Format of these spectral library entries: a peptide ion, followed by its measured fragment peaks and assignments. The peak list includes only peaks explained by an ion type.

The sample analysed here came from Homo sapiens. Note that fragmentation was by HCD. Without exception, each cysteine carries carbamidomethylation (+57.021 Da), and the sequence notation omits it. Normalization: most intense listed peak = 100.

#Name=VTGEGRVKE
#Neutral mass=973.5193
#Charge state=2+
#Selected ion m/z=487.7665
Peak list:
102.055 = 2 <Imm-E> | 130.050 = 1 <y1-H2O> | 131.081 = 2 <int. TG-CO> | 148.060 = 5 <y1> |
159.076 = 4 <int. TG> | 173.128 = 41 <a2> | 183.112 = 3 <b2-H2O> | 201.123 = 23 <b2> |
240.134 = 3 <b3-H2O> | 276.155 = 3 <y2> | 288.120 = 2 <int. TGE> | 359.195 = 3 <y6^2> |
387.709 = 7 <y7^2> | 400.191 = 1 <int. GEGR> | 414.238 = 1 <b8^2> | 429.227 = 5 <y8-H2O^2> |
438.232 = 40 <y8^2> | 441.292 = 2 <int. GRVK> | 478.762 = 2 <precursor-H2O^2> | 570.335 = 2 <y5-H2O> |
588.346 = 16 <y5> | 600.308 = 3 <b6> | 671.378 = 1 <a7> | 699.377 = 2 <b7> |
717.388 = 9 <y6> | 756.394 = 2 <y7-H2O> | 757.385 = 4 <y7-NH3> | 774.409 = 100 <y7> |
827.473 = 2 <b8> | 857.444 = 4 <y8-H2O> | 875.456 = 63 <y8>
Confidence: 99%